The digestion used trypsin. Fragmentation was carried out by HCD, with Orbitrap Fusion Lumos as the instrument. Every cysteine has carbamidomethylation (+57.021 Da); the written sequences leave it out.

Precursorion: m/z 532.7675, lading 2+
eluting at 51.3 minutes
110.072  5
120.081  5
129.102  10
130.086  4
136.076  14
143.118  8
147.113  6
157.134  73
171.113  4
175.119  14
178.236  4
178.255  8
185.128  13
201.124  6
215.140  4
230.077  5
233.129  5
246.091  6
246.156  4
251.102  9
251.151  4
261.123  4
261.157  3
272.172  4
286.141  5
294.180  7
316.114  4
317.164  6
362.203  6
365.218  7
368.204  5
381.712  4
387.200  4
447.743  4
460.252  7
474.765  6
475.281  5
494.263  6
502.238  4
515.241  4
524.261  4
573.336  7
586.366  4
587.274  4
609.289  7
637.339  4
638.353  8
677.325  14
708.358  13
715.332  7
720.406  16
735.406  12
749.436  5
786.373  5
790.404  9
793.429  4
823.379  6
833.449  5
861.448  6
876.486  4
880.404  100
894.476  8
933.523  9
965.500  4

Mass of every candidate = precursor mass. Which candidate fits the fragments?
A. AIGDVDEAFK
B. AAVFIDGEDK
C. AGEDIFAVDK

A

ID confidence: 0.99
Interpreted peaks: imm. F 120.081 | y1-H2O 129.102 | y1-NH3 130.086 | IG-CO internal 143.118 | y1 147.113 | a2 157.134 | IG internal 171.113 | b2 185.128 | IGD internal 286.141 | y2 294.180 | DEA internal 316.114 | y3 365.218 | y4 494.263 | y5 609.289 | y6 708.358 | y7 823.379 | y8 880.404